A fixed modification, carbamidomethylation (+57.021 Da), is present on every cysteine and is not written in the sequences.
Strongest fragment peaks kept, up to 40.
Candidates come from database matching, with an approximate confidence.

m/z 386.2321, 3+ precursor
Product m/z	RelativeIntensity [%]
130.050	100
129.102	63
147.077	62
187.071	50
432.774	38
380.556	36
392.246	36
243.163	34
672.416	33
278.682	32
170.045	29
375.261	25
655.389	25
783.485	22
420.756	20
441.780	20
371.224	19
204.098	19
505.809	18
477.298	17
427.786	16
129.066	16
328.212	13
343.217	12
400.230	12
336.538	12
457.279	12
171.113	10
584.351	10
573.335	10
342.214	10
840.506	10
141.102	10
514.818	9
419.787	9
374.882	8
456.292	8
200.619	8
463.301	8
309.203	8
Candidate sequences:
  DKRIAAKVAGQ (99%)
PTMs: none
Molecular formula: C49H89N17O15
Calculated monoisotopic mass: 1155.6724 Da
Bonds covered: 8 of 10
Fragment assignments:
m/z 130.05: y1-NH3
m/z 147.08: y1
m/z 187.07: y2-NH3
m/z 432.77: b8-H2O++
m/z 380.56: precursor-NH3+++
m/z 392.25: b7++
m/z 655.39: b6
m/z 783.49: b7
m/z 441.78: b8++
m/z 204.10: y2
m/z 505.81: b10++
m/z 477.30: b9++
m/z 129.07: y1-H2O
m/z 400.23: b3
m/z 457.28: y9++
m/z 171.11: int(VA)
m/z 584.35: b5
m/z 573.34: y6
m/z 200.62: b3++

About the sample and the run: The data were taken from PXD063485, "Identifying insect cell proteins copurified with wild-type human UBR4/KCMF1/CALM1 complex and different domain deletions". The sample under study is from Trichoplusia ni. Digest: Asp-N. Mass spectrometer: Orbitrap Exploris 480. Fragmentation method: HCD.